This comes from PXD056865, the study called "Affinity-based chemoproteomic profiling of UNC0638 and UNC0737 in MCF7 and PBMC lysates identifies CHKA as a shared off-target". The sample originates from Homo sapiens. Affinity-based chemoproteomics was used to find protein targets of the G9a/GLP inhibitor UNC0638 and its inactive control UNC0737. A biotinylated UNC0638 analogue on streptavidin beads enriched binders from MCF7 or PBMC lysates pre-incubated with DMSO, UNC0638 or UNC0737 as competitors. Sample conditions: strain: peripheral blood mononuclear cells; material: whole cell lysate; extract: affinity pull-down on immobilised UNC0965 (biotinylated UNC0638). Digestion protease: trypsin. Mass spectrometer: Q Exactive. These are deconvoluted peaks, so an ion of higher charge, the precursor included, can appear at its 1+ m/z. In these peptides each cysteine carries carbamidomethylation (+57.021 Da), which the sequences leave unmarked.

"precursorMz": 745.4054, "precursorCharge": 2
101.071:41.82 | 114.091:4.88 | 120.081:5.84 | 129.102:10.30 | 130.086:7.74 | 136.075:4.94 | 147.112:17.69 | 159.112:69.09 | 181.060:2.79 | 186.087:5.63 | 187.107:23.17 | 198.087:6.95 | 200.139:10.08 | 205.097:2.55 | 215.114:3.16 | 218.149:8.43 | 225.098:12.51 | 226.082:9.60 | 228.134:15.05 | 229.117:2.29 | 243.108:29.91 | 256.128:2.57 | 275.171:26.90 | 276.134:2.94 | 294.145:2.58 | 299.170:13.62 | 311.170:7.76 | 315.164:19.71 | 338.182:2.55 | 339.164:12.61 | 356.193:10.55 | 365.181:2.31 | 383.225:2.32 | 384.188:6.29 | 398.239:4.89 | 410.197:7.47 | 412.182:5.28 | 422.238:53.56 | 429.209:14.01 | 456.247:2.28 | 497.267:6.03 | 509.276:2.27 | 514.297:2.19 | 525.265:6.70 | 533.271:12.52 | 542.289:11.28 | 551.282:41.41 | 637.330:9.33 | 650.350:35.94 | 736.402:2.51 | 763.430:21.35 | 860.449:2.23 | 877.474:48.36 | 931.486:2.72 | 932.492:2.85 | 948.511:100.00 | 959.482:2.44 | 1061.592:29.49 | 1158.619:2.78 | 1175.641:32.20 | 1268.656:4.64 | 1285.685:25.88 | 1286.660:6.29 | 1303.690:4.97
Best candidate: SVQNLANLVEFGAK (confident)
PTMs: none | Chemical formula: C66H108N18O21 | Calculated mass: 1488.7936 Da | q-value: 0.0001 | Protein: Ras GTPase-activating protein 1 (RASA1, P20936) | Measured neutral mass: 1488.796 Da
Fragment assignments: Imm-Q at 101.071; Imm-F at 120.081; y1-H2O at 129.102; y1-NH3 at 130.086; y1 at 147.112; a2 at 159.112; int. AN at 186.087; b2 at 187.107; y2-H2O at 200.139; int. FG at 205.097; int. QN-CO at 215.114; y2 at 218.149; int. VQ at 228.134; int. VE at 229.117; int. QN at 243.108; y3 at 275.171; int. FGA at 276.134; int. NLA at 299.170; b3 at 315.164; int. QNL at 356.193; int. ANLV at 398.239; b4-NH3 at 412.182; y4 at 422.238; b4 at 429.209; int. NLVE at 456.247; a5 at 514.297; b5-NH3 at 525.265; y5-H2O at 533.271; b5 at 542.289; y5 at 551.282; y6 at 650.350; p-H2O 2+ at 736.402; y7 at 763.430; y8-NH3 at 860.449; y8 at 877.474; y9-NH3 at 931.486; y9-NH3 isotope at 932.492; y9 at 948.511; y10 at 1061.592; y11-NH3 at 1158.619; y11 at 1175.641; y12-H2O at 1285.685; y12-NH3 at 1286.660; y12 at 1303.690